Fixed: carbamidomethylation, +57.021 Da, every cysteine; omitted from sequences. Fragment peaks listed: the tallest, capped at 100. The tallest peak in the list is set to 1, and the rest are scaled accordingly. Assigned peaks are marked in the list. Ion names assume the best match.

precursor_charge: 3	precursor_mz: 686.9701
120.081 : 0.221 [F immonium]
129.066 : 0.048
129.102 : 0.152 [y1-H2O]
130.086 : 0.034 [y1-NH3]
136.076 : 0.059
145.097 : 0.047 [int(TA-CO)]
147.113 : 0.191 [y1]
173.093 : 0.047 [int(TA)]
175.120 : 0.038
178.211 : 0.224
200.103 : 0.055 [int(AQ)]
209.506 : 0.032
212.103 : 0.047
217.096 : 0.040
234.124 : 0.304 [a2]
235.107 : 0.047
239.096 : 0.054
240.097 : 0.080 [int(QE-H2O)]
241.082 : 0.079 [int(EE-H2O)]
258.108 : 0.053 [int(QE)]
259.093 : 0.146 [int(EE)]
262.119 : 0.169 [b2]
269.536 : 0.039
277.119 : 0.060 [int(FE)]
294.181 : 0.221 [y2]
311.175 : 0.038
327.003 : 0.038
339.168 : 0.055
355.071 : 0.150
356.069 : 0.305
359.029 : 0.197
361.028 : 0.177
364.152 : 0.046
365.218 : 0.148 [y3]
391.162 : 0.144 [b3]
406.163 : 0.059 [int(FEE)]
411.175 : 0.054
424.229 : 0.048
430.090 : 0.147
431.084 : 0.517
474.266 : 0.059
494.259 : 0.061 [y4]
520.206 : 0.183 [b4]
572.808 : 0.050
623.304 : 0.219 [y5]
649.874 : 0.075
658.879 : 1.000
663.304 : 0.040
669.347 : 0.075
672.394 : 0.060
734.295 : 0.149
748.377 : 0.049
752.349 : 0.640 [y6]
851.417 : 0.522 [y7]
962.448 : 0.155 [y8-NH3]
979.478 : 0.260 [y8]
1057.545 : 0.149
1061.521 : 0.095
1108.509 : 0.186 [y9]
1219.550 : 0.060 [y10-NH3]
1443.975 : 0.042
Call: NFEEMTAQEQVEEEAFK (0.99)
Chemical formula: C88H131N21O34S
Error: -0.2 ppm
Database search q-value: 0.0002
Organism: Trichoplusia ni
Neutral mass: 2057.888 Da
Residues whose order the peaks leave open: N1-F2, M5-Q8

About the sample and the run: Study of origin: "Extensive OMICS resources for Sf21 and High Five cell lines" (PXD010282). Species in the dataset: Spodoptera frugiperda and Trichoplusia ni. Experimental condition: strain: High Five; material: cells; extract: tryptic peptides, high pH reversed-phase prefractionated; method: MaxQuant Andromeda peak list, HCD FTMS. Digest: trypsin. Multiply charged fragments may be listed at their singly charged m/z, since the data were charge-deconvoluted.